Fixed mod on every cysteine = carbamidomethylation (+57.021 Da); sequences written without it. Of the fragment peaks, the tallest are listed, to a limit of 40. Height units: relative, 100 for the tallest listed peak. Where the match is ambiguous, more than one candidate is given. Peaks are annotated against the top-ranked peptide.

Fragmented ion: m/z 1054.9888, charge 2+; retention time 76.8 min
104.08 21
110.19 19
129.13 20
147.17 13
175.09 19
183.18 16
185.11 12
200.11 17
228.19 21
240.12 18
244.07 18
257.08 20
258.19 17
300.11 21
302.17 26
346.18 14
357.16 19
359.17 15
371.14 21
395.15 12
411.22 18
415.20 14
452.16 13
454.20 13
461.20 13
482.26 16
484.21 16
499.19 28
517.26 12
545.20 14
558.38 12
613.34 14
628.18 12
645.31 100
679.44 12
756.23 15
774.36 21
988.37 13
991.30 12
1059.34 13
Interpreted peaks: y1 = 147.17, y3 = 346.18, y4 = 461.20, y6 = 645.31, y7 = 774.36, y9 = 988.37, y10 = 1059.34, b3 = 302.17, b4 = 415.20, y1-H2O = 129.13, y2-H2O = 257.08, immonium M = 104.08
Peptide: IGMLNEMNFADVEPSDAQK (confidence 0.99)
Mods: none; Molecular formula: C89H141N23O32S2; Precursor mass error: +3.6 ppm; Matched intensity: 39%; Backbone bonds with an ion: 9 of 18; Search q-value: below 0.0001; Protein: Uncharacterized protein (SPN3US_0109, G5DEK2); Protein's organism: Salmonella phage; Order not fixed by the main ion series: I1-M3, N5-F9, D11-V12, P14-S15, A17-Q18

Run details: Origin (species): Salmonella phage SPN3US. Recorded for this sample: material: cells; medium: M9CA medium with glucose. The peptides result from digestion with trypsin. The mass spectrometer was Orbitrap Fusion Lumos. Fragment masses are of low resolution, good to about 0.5 m/z.